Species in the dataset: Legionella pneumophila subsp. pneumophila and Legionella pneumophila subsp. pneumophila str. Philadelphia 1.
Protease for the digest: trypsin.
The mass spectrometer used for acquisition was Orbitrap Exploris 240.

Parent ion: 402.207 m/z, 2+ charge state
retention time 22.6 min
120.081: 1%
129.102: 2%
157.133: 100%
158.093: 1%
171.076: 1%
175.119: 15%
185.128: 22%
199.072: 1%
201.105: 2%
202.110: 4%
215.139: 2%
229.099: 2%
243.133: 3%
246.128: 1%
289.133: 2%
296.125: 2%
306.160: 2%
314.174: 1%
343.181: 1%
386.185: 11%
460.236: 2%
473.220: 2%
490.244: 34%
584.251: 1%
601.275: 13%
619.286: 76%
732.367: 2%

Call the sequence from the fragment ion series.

Precursor neutral mass is 802.399 Da (m/z 402.207, charge state 2+).

y series | from C-terminus | start H2O + H+ (19.018):
y1 175.119: +156.101 = R
y2 306.160: +131.041 = M
y4 490.244: +184.084 = a gap that could be P + S
y5 619.286: +129.042 = E
y6 732.367: +113.081 = L/I
Between the last y ion and the whole peptide (MH+): 71.04 = A

Starting from a proton (1.007), the b series reads from the N-terminus:
b2 185.128: +184.121 = a gap that could be A + L/I
b3 314.174: +129.046 = E

Partial sequence: ALE[184.084 Da]MR. Read L as L or I.

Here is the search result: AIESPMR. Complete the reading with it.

The gap of 184.084 is SP, calculated 184.085.
The peptide's calculated mass is 802.401 Da.

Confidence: very high, 99%
Peak assignments: [(157.133, "a2"), (619.286, "y5"), (490.244, "y4"), (185.128, "b2"), (175.119, "y1"), (601.275, "y5-H2O"), (386.185, "y3-NH3"), (243.133, "internal IE"), (215.139, "internal IE-CO"), (229.099, "internal PM"), (289.133, "y2-NH3"), (732.367, "y6"), (306.160, "y2"), (201.105, "internal PM-CO"), (473.220, "y4-NH3"), (314.174, "b3"), (158.093, "y1-NH3")]